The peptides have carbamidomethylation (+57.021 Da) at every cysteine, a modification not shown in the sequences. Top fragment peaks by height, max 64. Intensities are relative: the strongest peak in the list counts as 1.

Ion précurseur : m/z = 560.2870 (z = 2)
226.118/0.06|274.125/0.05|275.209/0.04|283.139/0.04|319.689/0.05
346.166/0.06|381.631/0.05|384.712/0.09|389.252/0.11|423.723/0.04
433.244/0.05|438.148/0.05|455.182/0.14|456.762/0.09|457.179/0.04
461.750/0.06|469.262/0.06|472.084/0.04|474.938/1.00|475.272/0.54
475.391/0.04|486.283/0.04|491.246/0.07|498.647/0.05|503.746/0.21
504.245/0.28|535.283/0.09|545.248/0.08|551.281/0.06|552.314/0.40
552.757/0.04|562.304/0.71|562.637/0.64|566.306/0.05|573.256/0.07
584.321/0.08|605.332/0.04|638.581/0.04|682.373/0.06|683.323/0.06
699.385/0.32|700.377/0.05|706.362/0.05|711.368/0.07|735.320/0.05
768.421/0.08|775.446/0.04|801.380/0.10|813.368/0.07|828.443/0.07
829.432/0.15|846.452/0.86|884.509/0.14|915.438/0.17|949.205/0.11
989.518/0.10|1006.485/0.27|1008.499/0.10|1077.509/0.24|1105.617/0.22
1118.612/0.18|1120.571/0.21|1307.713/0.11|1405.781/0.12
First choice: LCFFYNKK (prob. 0.99)
Modified residues: only the fixed ones
Theoretical neutral mass: 1118.5583 Da
Precursor mass error: +1.0 ppm
Explained intensity: 26%
Protein match: Afamin (AFM, P43652)
Measured neutral mass: 1118.559 Da
Residues whose order the peaks leave open: none
Labelled peaks: 275.209 = y2, 389.252 = y3, 552.314 = y4, 699.385 = y5, 846.452 = y6, 1006.485 = y7, 503.746 = y7 2+, 274.125 = b2, 829.432 = y6-NH3, 551.281 = p-H2O 2+

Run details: Biological source: Homo sapiens. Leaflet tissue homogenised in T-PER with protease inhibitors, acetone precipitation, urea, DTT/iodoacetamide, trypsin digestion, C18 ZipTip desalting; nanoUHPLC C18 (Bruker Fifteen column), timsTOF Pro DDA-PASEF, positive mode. Protein cleavage by trypsin.